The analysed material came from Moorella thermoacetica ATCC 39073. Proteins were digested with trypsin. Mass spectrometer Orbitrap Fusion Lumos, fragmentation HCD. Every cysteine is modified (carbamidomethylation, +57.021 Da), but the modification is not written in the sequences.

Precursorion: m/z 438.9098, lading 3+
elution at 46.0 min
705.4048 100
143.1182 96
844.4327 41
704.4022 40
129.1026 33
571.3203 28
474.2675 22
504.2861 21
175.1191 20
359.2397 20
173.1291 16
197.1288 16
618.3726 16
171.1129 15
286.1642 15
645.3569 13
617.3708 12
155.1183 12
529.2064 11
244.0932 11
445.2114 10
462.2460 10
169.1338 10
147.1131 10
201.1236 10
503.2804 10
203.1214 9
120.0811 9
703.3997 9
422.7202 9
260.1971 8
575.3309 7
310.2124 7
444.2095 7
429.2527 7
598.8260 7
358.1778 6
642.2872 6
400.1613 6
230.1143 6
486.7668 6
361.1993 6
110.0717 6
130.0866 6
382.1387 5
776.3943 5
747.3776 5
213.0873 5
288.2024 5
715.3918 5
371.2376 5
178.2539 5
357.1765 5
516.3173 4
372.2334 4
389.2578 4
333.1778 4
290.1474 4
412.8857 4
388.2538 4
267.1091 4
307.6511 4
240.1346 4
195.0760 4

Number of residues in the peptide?
Length: 11 residues.

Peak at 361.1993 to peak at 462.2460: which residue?
It works out to 101.0467, which fits threonine (T) (residue mass 101.0477).

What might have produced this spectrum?
1) TQIKPGDLTWR, 0.99

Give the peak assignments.
- 844.43: y7
- 175.12: y1
- 462.25: y3
- 422.72: y7^2+
- 575.33: y4
- 598.83: y10-NH3^2+
- 230.11: b2
- 486.77: y8^2+
- 361.20: y2
- 747.38: y6
- 213.09: b2-NH3

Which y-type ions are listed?
y1, y2, y3, y4, y6, y7 and y8.

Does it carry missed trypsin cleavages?
No.

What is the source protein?
Flp pilus assembly CpaB (Moth_0334, Q2RLM1), residues 62 to 72.

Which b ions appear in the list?
b2.